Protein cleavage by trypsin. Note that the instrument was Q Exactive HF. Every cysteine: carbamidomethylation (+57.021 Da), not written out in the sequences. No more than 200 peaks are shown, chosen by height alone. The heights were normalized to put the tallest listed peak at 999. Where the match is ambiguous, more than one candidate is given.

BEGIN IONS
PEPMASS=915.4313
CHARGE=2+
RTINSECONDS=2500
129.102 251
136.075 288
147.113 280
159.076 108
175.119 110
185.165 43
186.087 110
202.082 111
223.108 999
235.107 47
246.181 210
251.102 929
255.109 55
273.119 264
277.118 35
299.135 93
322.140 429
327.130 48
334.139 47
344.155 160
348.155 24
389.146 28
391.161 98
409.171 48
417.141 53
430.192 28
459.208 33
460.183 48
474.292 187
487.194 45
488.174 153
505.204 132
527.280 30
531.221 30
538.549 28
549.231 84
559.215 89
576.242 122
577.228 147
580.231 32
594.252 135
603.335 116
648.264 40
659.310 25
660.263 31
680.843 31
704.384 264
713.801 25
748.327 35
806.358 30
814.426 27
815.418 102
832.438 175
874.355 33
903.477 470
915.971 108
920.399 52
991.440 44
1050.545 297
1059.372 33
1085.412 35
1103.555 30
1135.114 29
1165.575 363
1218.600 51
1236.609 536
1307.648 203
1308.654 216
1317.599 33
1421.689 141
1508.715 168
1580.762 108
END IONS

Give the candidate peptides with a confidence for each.
1) SYASNAADFAQTEEVVK	99%

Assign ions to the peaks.
a2 223.108 | b2 251.102 | y11 1236.609 | y8 903.477 | b3 322.140 | y10 1165.575 | y9 1050.545 | immonium Y 136.075 | y1 147.113 | int. ASN 273.119 | y6 704.384 | y1-H2O 129.102 | y12 13C 1308.654 | y2 246.181 | y12 1307.648 | y4 474.292 | y7 832.438 | y14 1508.715 | int. ASNA 344.155 | b6-NH3 577.228 | y13 1421.689 | b6 594.252 | b5-H2O 505.204 | b6-H2O 576.242 | y5 603.335 | int. SN 202.082 | int. NA 186.087 | int. AS 159.076 | y7-NH3 815.418 | b4-H2O 391.161 | int. ASN-H2O 255.109 | y11-H2O 1218.600 | b4 409.171 | int. ADF 334.139 | int. YA 235.107 | b7-NH3 648.264 | int. TEEV 459.208 | int. AQTE 430.192 | y7-H2O 814.426

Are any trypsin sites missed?
The peptide contains none.

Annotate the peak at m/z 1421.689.
Ion: y13. m/z: 1421.689. Corresponds to the last 13 residues (NAADFAQTEEVVK), charge 1+.

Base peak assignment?
mz=223.108; ion=a2; description=the first 2 residues (SY), charge 1+, minus CO

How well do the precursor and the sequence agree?
The theoretical m/z is 915.4312, which gives an error of +0.1 ppm.